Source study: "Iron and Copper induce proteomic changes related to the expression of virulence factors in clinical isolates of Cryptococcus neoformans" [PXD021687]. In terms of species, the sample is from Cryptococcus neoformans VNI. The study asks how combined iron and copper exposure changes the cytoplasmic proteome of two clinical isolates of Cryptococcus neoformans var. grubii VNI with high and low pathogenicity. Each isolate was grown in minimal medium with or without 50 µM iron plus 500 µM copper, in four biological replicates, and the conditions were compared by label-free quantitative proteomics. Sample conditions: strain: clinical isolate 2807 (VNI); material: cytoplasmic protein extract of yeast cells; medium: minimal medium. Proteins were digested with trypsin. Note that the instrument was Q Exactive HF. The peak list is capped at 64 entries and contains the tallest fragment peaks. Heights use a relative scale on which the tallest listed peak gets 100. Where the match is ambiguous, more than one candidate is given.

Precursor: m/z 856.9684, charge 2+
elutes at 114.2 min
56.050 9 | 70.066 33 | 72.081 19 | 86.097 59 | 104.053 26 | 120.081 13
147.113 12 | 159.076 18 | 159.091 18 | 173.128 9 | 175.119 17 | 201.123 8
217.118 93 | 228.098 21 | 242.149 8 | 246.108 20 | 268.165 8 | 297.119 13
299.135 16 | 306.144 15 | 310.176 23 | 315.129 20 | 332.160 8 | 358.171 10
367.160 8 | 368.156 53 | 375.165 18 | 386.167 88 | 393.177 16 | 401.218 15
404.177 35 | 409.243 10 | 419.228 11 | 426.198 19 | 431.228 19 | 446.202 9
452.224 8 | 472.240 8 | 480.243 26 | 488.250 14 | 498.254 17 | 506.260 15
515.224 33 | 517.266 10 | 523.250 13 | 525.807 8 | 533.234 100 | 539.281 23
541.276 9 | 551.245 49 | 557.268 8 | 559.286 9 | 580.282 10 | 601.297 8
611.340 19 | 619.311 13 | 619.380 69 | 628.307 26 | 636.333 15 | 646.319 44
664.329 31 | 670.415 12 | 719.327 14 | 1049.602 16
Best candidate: SASSAFLPAYVPIVYK
Confidence: near certain, 99%
Molecular formula: C83H125N17O22 | Bond coverage: 9 of 15 | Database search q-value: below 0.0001 | Protein: coproporphyrinogen oxidase (CNAG_02460, J9VRX8) | Precursor neutral mass: 1711.922 Da
Assignments: 70.066 (imm P) | 72.081 (imm V) | 86.097 (imm L/I) | 120.081 (imm F) | 147.113 (y1) | 159.076 (b2) | 228.098 (b3-H2O) | 246.108 (b3) | 306.144 (internal-SAF) | 310.176 (y2) | 315.129 (b4-H2O) | 332.160 (internal-PAY) | 386.167 (b5-H2O) | 393.177 (internal-SSAF) | 404.177 (b5) | 409.243 (y3) | 419.228 (internal-SAFL) | 431.228 (internal-PAYV) | 523.250 (a6) | 533.234 (b6-H2O) | 551.245 (b6) | 619.380 (y5) | 636.333 (a7) | 646.319 (b7-H2O) | 664.329 (b7) | 1049.602 (y9)